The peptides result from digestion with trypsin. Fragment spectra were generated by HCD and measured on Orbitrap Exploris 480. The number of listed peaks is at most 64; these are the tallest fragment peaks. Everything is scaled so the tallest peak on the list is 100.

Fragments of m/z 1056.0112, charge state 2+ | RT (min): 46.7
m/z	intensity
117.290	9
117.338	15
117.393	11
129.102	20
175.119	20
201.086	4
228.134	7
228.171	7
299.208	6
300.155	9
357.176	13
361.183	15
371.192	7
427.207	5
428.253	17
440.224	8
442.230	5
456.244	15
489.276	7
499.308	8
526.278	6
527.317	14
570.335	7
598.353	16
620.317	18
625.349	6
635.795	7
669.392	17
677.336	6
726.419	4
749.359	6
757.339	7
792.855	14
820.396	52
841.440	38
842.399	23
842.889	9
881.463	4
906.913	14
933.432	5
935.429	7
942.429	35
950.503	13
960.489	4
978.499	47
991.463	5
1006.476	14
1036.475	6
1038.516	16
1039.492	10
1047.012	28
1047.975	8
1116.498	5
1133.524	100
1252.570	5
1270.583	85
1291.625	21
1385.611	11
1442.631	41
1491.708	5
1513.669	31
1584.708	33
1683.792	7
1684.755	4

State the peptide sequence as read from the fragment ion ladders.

For precursor m/z 1056.0112 and charge 2+: neutral mass 2110.008 Da.

y ions: C-terminus first, starting mass water plus a proton (19.018):
y1 175.119: +156.101 = R
y(n) 361.183: +186.064 = a gap that fits W, or A + D, or E + G (order open)
y(n) 489.276: +128.093 = K
y(n) 620.317: +131.041 = M
y(n) 749.359: +129.042 = E
y(n) 820.396: +71.037 = A
y(n) 935.429: +115.033 = D
y(n) 1036.475: +101.046 = T
y(n) 1133.524: +97.049 = P
y(n) 1270.583: +137.059 = H
y(n) 1385.611: +115.028 = D
y(n) 1442.631: +57.020 = G
y(n) 1513.669: +71.038 = A
y(n) 1584.708: +71.039 = A
MH+ minus the last y ion: 526.31 = an unassigned stretch

b ions: N-terminus first, starting mass one proton (1.007):
b2 228.171: +227.164 = a gap that fits K + V (order open)
b3 299.208: +71.037 = A
b4 428.253: +129.045 = E
b5 527.317: +99.064 = V
b6 598.353: +71.036 = A
b7 669.392: +71.039 = A
b8 726.419: +57.027 = G
b9 841.440: +115.021 = D
b10 978.499: +137.059 = H
b(n) 1291.625: +313.126 = an unassigned stretch
b(n) 1491.708: +200.083 = a gap that fits A + E (order open)

The steps fix [227.164 Da]AEVAAGDHPTDAEMK[186.064 Da]R, where a mass stands for residues that they leave open.

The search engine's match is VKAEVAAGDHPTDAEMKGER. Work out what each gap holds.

VK accounts for the 227.164 gap (calc. 227.163).
GE accounts for the 186.064 gap (calc. 186.064).
Peptide mass: 2110.011 Da (calculated).

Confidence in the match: 99%
Peaks accounted for: y1 at 175.119 | int. AE at 201.086 | b2 at 228.171 | b3 at 299.208 | int. AEV at 300.155 | y3 at 361.183 | int. AEVA at 371.192 | b4 at 428.253 | y4 at 489.276 | b5 at 527.317 | b6 at 598.353 | y5 at 620.317 | y11++ at 635.795 | b7 at 669.392 | b8 at 726.419 | y6 at 749.359 | y14++ at 757.339 | y15++ at 792.855 | y7 at 820.396 | b9 at 841.440 | y17++ at 906.913 | y18-H2O++ at 933.432 | y8 at 935.429 | y18++ at 942.429 | a10 at 950.503 | b10-H2O at 960.489 | b10 at 978.499 | y19++ at 1006.476 | y9 at 1036.475 | parent-H2O++ at 1047.012 | y10-NH3 at 1116.498 | y10 at 1133.524 | y11-H2O at 1252.570 | y11 at 1270.583 | b13 at 1291.625 | y12 at 1385.611 | y13 at 1442.631 | b15 at 1491.708 | y14 at 1513.669 | y15 at 1584.708